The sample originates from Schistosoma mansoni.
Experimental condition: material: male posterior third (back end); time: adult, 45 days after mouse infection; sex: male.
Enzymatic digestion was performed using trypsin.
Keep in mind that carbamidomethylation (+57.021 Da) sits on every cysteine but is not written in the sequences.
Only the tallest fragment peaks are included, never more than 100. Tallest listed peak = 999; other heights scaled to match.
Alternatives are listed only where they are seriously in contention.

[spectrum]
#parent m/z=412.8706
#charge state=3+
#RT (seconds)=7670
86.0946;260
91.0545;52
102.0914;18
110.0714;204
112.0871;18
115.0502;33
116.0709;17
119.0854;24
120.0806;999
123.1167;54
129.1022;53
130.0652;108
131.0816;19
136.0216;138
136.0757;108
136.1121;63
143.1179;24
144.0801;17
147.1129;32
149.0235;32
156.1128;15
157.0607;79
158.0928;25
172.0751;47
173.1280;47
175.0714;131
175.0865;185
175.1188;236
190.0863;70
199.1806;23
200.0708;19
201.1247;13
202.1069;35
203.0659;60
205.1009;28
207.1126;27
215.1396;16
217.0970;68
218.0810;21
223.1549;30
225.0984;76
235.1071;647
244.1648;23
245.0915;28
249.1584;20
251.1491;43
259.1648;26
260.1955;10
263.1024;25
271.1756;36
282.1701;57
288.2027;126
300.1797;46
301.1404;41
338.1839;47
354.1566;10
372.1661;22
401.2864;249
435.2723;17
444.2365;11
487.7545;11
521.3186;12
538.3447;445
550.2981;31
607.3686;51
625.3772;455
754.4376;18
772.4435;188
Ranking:
#1 DFSDFSHLLR | very strong
Mods: none
Elemental formula: C56H81N15O17
Precursor error: -2.8 ppm
Cleavages seen: 8 of 9
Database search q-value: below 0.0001
Neutral mass: 1235.590 Da
Residues the ladder does not order: D1-F2
Peak annotations:
ion	m/z
y1	175.1188
y2	288.2027
y3	401.2864
y4	538.3447
y5	625.3772
y6	772.4435
y7++	444.2365
y8++	487.7545
b2	263.1024
y1-NH3	158.0928
y2-NH3	271.1756
y4-NH3	521.3186
y5-H2O	607.3686
y6-H2O	754.4376
b2-H2O	245.0915
a2	235.1071
internal SD-CO	175.0714
internal SD	203.0659
internal HL-CO	223.1549
internal SH	225.0984
internal HL	251.1491
internal SHL	338.1839
internal FSH-H2O	354.1566
internal FSH	372.1661
Imm-L/I	86.0946
Imm-H	110.0714
Imm-R-NH3	112.0871
Imm-F	120.0806